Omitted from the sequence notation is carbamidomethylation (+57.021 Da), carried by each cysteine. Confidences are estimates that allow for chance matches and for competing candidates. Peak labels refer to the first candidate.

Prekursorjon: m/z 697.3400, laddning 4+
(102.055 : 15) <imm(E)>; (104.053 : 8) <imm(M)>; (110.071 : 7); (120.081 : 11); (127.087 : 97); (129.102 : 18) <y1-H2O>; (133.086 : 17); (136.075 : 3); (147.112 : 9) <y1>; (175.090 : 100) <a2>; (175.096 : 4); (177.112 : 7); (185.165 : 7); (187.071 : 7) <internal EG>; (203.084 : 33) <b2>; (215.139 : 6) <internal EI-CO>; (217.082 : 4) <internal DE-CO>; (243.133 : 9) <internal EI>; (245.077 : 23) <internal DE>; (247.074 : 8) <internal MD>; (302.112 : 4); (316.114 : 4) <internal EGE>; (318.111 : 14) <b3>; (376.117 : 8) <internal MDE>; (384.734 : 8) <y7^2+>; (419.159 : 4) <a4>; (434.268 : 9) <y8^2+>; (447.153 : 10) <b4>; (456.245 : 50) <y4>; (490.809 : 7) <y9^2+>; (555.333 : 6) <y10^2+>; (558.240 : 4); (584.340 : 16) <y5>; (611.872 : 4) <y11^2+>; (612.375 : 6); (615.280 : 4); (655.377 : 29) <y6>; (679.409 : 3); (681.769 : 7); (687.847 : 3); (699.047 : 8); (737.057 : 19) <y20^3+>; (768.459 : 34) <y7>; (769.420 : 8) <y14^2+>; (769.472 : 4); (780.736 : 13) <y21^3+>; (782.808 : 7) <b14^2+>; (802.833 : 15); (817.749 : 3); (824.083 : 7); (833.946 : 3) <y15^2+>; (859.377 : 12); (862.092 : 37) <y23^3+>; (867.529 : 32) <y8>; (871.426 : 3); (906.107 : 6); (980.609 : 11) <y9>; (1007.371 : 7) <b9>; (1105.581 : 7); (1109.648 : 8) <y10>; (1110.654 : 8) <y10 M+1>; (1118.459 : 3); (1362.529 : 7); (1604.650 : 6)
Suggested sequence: AMDEMN[Deamidated]GKEIEGEEIEIVLAKPPDK (confident, 99%)
Backbone bonds with an ion: 16 of 24; Protein: Heterogeneous nuclear ribonucleoprotein R (HNRNPR, O43390)

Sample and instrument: Organism(s): Homo sapiens. Sample details: strain: K562; material: nuclei; treatment: UV crosslinking; dose: 0.4 J/cm2 UVC; extract: serial poly(A) RNA interactome capture; method: nanoLC-MS/MS Q Exactive Plus, data-dependent; fraction: strong anion exchange pH 3. Proteolysis: trypsin. Acquired with HCD fragmentation.